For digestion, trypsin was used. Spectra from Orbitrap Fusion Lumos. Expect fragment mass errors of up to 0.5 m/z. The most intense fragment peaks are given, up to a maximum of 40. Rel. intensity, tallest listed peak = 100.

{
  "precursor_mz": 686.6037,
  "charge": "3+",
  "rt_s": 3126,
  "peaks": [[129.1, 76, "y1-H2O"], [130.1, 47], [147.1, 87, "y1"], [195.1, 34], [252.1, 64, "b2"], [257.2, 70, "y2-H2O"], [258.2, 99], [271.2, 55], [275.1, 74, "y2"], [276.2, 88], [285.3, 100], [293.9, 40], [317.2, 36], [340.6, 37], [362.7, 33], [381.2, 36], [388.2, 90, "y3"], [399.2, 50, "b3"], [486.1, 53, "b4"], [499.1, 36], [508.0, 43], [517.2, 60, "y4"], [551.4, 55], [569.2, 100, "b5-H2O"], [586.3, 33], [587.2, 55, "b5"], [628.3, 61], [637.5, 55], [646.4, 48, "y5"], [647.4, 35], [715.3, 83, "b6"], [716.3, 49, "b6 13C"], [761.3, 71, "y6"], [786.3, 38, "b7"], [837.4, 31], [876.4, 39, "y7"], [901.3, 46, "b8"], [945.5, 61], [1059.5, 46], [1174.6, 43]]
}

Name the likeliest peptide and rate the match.
* HNM(ox)STQADNS(ph)DDEELQK (0.99)

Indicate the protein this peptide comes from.
Class E vacuolar protein-sorting machinery protein HSE1 (HSE1, P38753), residues 153 to 169.

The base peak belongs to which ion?
What appears at m/z 569.2 is b5-H2O, namely the first 5 residues (HNMST), charge 1+ after loss of water.

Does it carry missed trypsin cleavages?
None were missed.

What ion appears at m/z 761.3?
It is y6 at m/z 761.3: the last 6 residues (DEELQK), charge 1+.